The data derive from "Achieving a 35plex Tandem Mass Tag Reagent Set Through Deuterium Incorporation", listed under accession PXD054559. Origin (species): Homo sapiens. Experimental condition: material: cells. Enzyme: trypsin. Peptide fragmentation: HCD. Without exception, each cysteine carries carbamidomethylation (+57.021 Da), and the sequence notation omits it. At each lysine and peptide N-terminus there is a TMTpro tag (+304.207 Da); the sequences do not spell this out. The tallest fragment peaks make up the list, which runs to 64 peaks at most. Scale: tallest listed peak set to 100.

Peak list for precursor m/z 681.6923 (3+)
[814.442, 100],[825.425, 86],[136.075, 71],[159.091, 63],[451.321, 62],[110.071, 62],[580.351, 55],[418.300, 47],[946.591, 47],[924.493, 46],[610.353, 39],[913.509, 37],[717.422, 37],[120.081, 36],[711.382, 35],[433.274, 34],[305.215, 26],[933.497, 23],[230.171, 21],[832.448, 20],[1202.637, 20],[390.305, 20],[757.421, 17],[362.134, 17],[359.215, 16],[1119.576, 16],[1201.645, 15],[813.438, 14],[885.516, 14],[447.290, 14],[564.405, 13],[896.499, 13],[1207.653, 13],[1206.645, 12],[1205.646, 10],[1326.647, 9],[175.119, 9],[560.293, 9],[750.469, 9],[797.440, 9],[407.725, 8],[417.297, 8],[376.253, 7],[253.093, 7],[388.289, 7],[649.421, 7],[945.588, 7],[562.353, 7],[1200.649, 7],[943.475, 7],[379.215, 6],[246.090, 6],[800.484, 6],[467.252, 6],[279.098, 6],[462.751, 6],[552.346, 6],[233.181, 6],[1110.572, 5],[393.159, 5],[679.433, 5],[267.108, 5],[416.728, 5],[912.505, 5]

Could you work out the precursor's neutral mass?
2042.055 Da, from (m/z − 1.00728) × 3.

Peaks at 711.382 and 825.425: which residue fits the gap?
They sit 114.043 apart, and that matches asparagine (N) (residue mass 114.043).

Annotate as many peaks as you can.
451.32 (y1 +K), 717.42 (y3 +HE), 359.22 (y3 2+), 832.45 (y4 +D), 416.73 (y4 2+), 933.50 (y5 +T), 467.25 (y5 2+), 1119.58 (y6 +W), 560.29 (y6 2+), 433.27 (b1 +Q), 711.38 (b3 +FM), 825.43 (b4 +N), 924.49 (b5 +V), 1110.57 (b6 +W), 1326.65 (b8 +TD), 562.35 (y2-H2O), 814.44 (y4-H2O), 407.73 (y4-H2O 2+), 552.35 (a2), 896.50 (a5), 246.09 (internal MN), 253.09 (internal DH), 267.11 (internal HE), 393.16 (internal FMN), 110.07 (imm. H), 120.08 (imm. F), 159.09 (imm. W), 305.22 (intact tag)

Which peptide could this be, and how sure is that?
QFMNVWTDHEK - 99%